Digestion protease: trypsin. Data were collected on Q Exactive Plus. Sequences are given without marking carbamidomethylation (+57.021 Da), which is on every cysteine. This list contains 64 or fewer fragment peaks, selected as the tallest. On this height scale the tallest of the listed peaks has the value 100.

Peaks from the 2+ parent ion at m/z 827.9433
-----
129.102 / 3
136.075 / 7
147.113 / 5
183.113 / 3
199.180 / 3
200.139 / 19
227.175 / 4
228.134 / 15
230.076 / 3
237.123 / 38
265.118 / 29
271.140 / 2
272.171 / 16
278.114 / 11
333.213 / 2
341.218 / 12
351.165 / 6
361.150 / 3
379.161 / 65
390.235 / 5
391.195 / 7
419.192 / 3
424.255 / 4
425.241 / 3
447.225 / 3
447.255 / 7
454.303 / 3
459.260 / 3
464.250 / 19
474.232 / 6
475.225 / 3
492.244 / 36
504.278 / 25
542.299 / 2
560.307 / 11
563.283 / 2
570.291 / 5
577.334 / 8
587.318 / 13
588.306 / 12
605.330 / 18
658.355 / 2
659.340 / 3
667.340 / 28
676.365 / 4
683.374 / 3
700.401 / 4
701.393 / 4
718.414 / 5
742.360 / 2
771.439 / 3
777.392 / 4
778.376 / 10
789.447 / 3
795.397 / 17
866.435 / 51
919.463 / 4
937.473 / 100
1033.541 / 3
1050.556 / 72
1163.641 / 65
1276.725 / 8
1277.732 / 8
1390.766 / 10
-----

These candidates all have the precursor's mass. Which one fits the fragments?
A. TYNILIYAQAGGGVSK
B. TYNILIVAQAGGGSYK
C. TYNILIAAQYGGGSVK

TYNILIAAQYGGGSVK, labeled C. Matches (b and y ions) = 15 for A, 11 for B and 19 for C.

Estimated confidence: 99%
Fragment assignments: 937.473 (y10) | 1050.556 (y11) | 1163.641 (y12) | 379.161 (b3) | 866.435 (y9) | 237.123 (a2) | 492.244 (b4) | 265.118 (b2) | 667.340 (y7) | 504.278 (y6) | 464.250 (a4) | 200.139 (int(NI-28)) | 605.330 (b5) | 795.397 (y8) | 228.134 (int(NI)) | 587.318 (b5-18) | 341.218 (int(NIL)) | 588.306 (b5-17) | 278.114 (int(YN)) | 1390.766 (y14) | 778.376 (y8-17) | 1277.732 (y13 isotope) | 577.334 (a5) | 1276.725 (y13) | 391.195 (int(YNI)) | 136.075 (immonium Y) | 447.255 (y5) | 474.232 (b4-18) | 351.165 (a3) | 718.414 (b6) | 147.113 (y1) | 390.235 (y4) | 227.175 (int(IL)) | 919.463 (y10-18) | 777.392 (y8-18) | 700.401 (b6-18) | 454.303 (int(NILI)) | 361.150 (b3-18) | 199.180 (int(IL-28)) | 789.447 (b7) | 129.102 (y1-18) | 771.439 (b7-18) | 271.140 (int(AAQ)) | 333.213 (y3)